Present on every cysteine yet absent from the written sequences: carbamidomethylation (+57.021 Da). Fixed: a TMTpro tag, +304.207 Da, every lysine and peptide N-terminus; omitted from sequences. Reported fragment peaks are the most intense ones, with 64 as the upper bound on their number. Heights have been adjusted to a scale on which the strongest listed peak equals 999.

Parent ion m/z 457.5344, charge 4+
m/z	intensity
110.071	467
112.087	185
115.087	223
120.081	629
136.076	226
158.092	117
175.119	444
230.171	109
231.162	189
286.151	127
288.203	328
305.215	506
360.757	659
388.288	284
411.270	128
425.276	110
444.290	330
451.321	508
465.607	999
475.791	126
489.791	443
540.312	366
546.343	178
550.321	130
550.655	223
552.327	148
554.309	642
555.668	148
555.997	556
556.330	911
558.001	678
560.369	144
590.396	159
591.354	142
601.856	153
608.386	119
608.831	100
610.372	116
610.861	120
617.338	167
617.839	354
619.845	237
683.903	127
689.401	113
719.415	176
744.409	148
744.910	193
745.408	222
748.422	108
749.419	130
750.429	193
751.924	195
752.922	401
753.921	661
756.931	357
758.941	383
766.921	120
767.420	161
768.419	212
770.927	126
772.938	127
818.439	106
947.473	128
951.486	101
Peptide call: RFQLEELRK
Est. probability: 99%
Modified residues: only the fixed ones
Calculated mass: 1826.1023 Da
Precursor error: +3.4 ppm
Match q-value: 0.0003
Precursor neutral mass: 1826.108 Da
Fragment ions: y3^2 360.757; b6^2 554.309; imm. F 120.081; y1 451.321; whole tag 305.215; b5^2 489.791; b1^2 231.162; imm. R-NH3 112.087; y6^2 546.343; b3-NH3 719.415; y2-NH3 590.396; b7-H2O^2 601.856; b2-NH3 591.354; y8^2 683.903; b7^2 610.861; b2 608.386; y7^2 610.372; y4^2 425.276

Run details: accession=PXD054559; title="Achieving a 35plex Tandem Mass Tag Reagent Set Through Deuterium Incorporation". This one is from Homo sapiens. Experimental condition: material: cells. Enzyme used for proteolysis: trypsin. Peptide fragmentation: HCD.